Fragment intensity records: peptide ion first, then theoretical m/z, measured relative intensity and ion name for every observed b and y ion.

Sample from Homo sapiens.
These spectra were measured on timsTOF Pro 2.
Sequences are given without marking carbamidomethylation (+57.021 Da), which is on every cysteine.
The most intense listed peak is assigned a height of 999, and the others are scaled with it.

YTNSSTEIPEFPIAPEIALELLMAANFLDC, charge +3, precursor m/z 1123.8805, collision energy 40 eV
294.075 | 479 = y2
554.228 | 520 = y4
739.308 | 208 = y6
896.400 | 999 = b8
941.386 | 833 = y8
1054.470 | 958 = y9
1269.563 | 812 = b11

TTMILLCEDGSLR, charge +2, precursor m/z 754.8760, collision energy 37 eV
334.143 | 999 = b3
432.257 | 881 = y4
447.227 | 881 = b4
547.283 | 431 = y5
560.311 | 803 = b5
676.326 | 783 = y6
836.357 | 803 = y7
949.441 | 803 = y8
1062.525 | 999 = y9
1175.609 | 490 = y10
1306.649 | 215 = y11

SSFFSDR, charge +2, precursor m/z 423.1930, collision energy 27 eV
290.146 | 122 = y2
377.178 | 184 = y3
524.246 | 999 = y4
671.267 | 71 = b6
671.315 | 416 = y5
758.347 | 187 = y6